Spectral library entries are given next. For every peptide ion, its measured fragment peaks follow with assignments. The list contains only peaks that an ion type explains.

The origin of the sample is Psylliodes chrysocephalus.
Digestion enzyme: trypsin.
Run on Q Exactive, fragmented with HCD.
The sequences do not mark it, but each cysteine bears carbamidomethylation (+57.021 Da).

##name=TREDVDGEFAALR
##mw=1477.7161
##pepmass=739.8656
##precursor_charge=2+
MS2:
120.08:26.5 [Imm-F]
175.12:60.9 [y1]
241.13:27.3 [b2-NH3]
271.17:5.8 [y2-NH3]
272.12:8.7 [VDG internal]
387.19:22.5 [b3]
485.20:6.7 [b4-NH3]
502.23:59.0 [b4]
525.22:8.8 [b9²⁺]
560.75:6.0 [b10²⁺]
577.35:20.3 [y5]
601.30:6.8 [b5]
716.32:93.9 [b6]
730.86:27.3 [precursor-H2O²⁺]
731.36:35.9 [precursor-NH3²⁺]
763.41:100.0 [y7]
878.44:21.6 [y8]
902.39:28.8 [b8]
977.51:40.5 [y9]
1092.52:8.8 [y10]
1093.53:8.9 [y10 13C]
1120.49:8.0 [b10]
1191.53:17.2 [b11]
1221.56:24.6 [y11]
1304.62:9.1 [b12]
Confidence: very high, 99%

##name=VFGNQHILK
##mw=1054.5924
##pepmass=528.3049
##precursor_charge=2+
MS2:
84.04:6.0 [Imm-Q-NH3]
84.08:41.0 [Imm-K-NH3]
86.10:79.3 [Imm-L/I]
87.06:2.8 [Imm-N]
101.07:8.1 [Imm-Q]
101.11:2.4 [Imm-K]
110.07:7.4 [Imm-H]
120.08:51.3 [Imm-F]
129.10:100.0 [y1-H2O]
130.09:35.0 [y1-NH3]
147.11:78.6 [y1]
219.15:64.3 [a2]
242.19:20.1 [y2-H2O]
247.14:15.2 [b2]
260.20:29.2 [y2]
373.28:2.6 [y3]
405.23:8.8 [y7²⁺]
437.19:6.8 [GNQH internal]
470.25:2.5 [y8-NH3²⁺]
478.77:32.4 [y8²⁺]
510.33:5.5 [y4]
752.44:2.5 [y6]
809.46:38.2 [y7]
956.53:11.5 [y8]
Confidence: very high, 99%

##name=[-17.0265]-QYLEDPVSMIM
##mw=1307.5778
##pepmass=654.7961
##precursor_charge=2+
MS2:
102.06:3.7 [Imm-E]
104.05:38.9 [Imm-M]
136.08:12.4 [Imm-Y]
150.06:100.0 [y1]
247.11:13.0 [a2]
263.14:35.5 [y2]
266.15:49.6 [PVS-H2O internal]
275.10:4.8 [b2]
284.16:25.9 [PVS internal]
312.15:13.1 [DPV internal]
332.16:5.6 [SMI internal]
340.15:7.0 [LED-H2O internal]
358.16:26.1 [LED internal]
360.19:13.8 [a3]
388.18:31.5 [b3]
399.19:5.7 [DPVS internal]
415.20:20.2 [PVSM internal]
517.23:6.9 [b4]
614.24:4.0 [b5-H2O]
632.25:19.6 [b5]
677.33:4.6 [y6]
729.30:6.8 [b6]
Confidence: very high, 99%

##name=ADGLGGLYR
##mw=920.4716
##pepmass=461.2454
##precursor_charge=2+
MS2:
86.10:32.6 [Imm-L/I]
136.08:5.4 [Imm-Y]
158.09:1.6 [y1-NH3]
159.08:19.4 [a2]
175.12:11.8 [y1]
187.07:31.8 [b2]
226.08:1.3 [b3-H2O]
228.13:3.6 [GLG internal]
244.09:42.3 [b3]
321.15:2.2 [y2-NH3]
338.18:4.1 [y2]
339.70:1.3 [y6²⁺]
451.26:1.9 [y3]
508.29:15.2 [y4]
548.28:2.1 [y5-NH3]
565.31:100.0 [y5]
678.39:6.1 [y6]
735.41:20.8 [y7]
850.43:3.8 [y8]
Confidence: very high, 99%

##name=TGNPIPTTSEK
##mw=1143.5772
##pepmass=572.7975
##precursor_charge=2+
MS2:
84.04:2.2 [Imm-E-H2O]
84.08:14.2 [Imm-K-NH3]
86.10:27.6 [Imm-L/I]
87.06:46.6 [Imm-N]
102.05:1.9 [Imm-E]
129.10:21.8 [y1-H2O]
130.09:5.8 [y1-NH3]
131.08:5.3 [a2]
147.11:15.3 [y1]
159.08:29.4 [b2]
172.07:2.9 [GN internal]
183.15:27.9 [PI-CO internal]
189.09:2.8 [TS internal]
199.11:3.0 [PT internal]
211.14:11.0 [PI internal]
212.10:2.9 [NP internal]
217.08:2.1 [SE internal]
245.12:2.2 [a3]
255.11:2.9 [b3-H2O]
273.12:22.6 [b3]
283.14:2.0 [y5²⁺]
325.19:6.5 [NPI internal]
331.67:2.9 [y6²⁺]
353.14:9.8 [b4-NH3]
370.17:9.7 [b4]
436.74:18.7 [y8²⁺]
455.26:3.3 [a5]
466.23:8.4 [b5-NH3]
483.25:2.5 [b5]
493.75:2.3 [y9²⁺]
516.23:3.1 [PTTSE internal]
564.28:7.6 [precursor-NH3²⁺]
644.32:8.5 [y6-H2O]
662.34:100.0 [y6]
775.41:7.6 [y7]
872.47:53.1 [y8]
Confidence: very high, 99%

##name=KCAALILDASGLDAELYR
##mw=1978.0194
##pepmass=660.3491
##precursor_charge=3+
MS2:
136.08:16.5 [Imm-Y]
143.12:13.5 [GL-CO internal]
159.08:8.9 [AS internal]
171.11:13.4 [GL internal]
175.12:25.1 [y1]
187.07:7.0 [DA internal]
198.09:8.7 [ASG-H2O internal]
199.18:6.1 [LI-CO internal]
201.12:10.2 [LD-CO internal]
215.14:28.9 [EL-CO internal]
216.10:10.2 [ASG internal]
227.18:8.4 [LI internal]
229.12:38.2 [LD internal]
243.13:30.1 [EL internal]
258.15:7.3 [SGL internal]
286.14:5.4 [GLD internal]
300.16:11.8 [LDA internal]
303.11:9.7 [CAA internal]
321.16:5.7 [y2-NH3]
329.19:6.8 [b6²⁺]
338.18:17.6 [y2]
342.20:11.7 [ILD internal]
385.73:11.9 [b7²⁺]
416.20:9.4 [CAAL internal]
431.21:8.0 [b4]
443.25:15.9 [b8²⁺]
451.27:22.2 [y3]
541.79:5.9 [b11-H2O²⁺]
544.29:62.0 [b5]
580.31:22.3 [y4]
629.38:11.3 [a6]
651.35:59.8 [y5]
657.38:87.0 [b6]
766.37:100.0 [y6]
770.46:16.7 [b7]
879.46:26.2 [y7]
885.49:35.3 [b8]
936.48:58.3 [y8]
956.52:9.9 [b9]
1023.51:46.3 [y9]
1094.55:13.1 [y10]
1100.57:16.8 [b11]
1209.58:18.3 [y11]
Confidence: very high, 99%